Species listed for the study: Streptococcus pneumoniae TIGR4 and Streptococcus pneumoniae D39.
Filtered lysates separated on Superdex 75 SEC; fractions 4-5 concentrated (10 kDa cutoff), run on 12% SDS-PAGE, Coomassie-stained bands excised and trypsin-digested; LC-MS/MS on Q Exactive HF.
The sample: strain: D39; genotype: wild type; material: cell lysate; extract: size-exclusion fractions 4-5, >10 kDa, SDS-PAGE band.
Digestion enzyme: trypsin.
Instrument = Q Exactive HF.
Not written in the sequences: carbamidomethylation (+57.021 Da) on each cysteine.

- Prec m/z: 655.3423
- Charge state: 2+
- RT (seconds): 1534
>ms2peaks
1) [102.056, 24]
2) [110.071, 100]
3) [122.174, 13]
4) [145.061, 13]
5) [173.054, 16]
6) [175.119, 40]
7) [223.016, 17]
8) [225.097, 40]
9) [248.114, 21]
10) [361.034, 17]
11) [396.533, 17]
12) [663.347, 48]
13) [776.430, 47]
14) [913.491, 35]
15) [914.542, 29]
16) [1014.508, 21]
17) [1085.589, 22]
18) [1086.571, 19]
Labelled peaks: y1 +R at 175.119; y6 at 663.347; y7 +L at 776.430; y8 +H at 913.491; y10 +AT at 1085.589; b2 +HS at 225.097; imm. H at 110.071
Best candidate: HSATHLFAQAAR
Est. probability: 90%
Mods: none | Calculated mass: 1308.6687 Da | Bond coverage: 5 of 11 | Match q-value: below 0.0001 | Protein: Threonine--tRNA ligase (thrS, Q04JD7) | Species: Streptococcus pneumoniae | Observed mass: 1308.670 Da | Residues the ladder does not order: H1-S2, A3-T4, F7-A11